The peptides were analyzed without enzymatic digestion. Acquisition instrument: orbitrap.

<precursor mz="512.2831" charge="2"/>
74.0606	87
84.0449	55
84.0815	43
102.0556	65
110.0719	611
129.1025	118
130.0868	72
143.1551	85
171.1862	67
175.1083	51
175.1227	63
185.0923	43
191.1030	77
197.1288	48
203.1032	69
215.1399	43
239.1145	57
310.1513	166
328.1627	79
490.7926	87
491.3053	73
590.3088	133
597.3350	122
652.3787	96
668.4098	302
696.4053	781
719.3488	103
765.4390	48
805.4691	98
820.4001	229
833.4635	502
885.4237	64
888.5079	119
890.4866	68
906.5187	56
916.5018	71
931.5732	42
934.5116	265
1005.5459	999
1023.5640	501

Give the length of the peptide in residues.
The peptide is 9 residues long.

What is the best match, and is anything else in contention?
RLPETVHTA - confident

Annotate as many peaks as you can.
y2 +TA at 191.10, y3 +H at 328.16, b5 at 597.34, b6 +V at 696.41, b7 +H at 833.46, b8 +T at 934.51, y3-18 at 310.15, b8-18 at 916.50, a6 at 668.41, a7 at 805.47, a8 at 906.52, precursor at 1023.56, int(HT) at 239.11, imm T at 74.06, imm E-18 at 84.04, imm E at 102.06, imm H at 110.07

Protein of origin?
Transportin-3 (TNPO3, Q9Y5L0), residues 468 to 476.

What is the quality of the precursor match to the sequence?
That is an error of +0.7 ppm, since the calculated m/z is 512.2827.

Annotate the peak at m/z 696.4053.
Ion b6 is the peak at m/z 696.4053: the first 6 residues (RLPETV), charge 1+.

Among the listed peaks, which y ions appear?
y2 and y3.